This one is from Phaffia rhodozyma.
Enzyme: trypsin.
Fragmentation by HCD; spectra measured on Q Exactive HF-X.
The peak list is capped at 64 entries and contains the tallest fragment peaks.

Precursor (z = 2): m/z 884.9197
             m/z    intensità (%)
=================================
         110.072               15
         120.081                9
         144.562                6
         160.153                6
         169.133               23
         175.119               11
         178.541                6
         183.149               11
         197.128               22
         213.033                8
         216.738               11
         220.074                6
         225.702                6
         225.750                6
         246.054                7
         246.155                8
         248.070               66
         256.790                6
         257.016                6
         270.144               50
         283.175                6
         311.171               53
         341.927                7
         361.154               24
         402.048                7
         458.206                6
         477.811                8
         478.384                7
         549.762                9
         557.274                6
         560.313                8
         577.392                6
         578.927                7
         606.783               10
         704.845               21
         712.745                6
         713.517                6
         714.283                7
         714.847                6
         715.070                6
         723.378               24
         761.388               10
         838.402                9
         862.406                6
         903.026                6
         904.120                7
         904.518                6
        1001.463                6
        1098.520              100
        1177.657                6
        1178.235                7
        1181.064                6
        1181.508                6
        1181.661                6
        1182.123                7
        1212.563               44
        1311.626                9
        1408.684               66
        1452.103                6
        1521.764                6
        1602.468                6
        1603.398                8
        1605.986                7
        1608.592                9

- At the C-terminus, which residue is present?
  The residue is arginine (R).

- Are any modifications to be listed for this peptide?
  Yes, the peptide has carbamidomethylation on C2.

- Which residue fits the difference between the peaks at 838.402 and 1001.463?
  The match is tyrosine (Y): gap 163.061, residue mass 163.063.

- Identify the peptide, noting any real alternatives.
  SC[+57.0215]LPVNPYDYSQVAR - 99%

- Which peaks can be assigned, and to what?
  - 175.119: y1
- 246.155: y2
- 560.313: y5
- 723.378: y6
- 838.402: y7
- 1001.463: y8
- 1098.520: y9
- 549.762: y9^2
- 1212.563: y10
- 606.783: y10^2
- 1311.626: y11
- 1408.684: y12
- 704.845: y12^2
- 1521.764: y13
- 761.388: y13^2
- 248.070: b2
- 361.154: b3
- 458.206: b4
- 557.274: b5
- 220.074: a2
- 169.133: internal-PV-CO
- 197.128: internal-PV
- 311.171: internal-PVN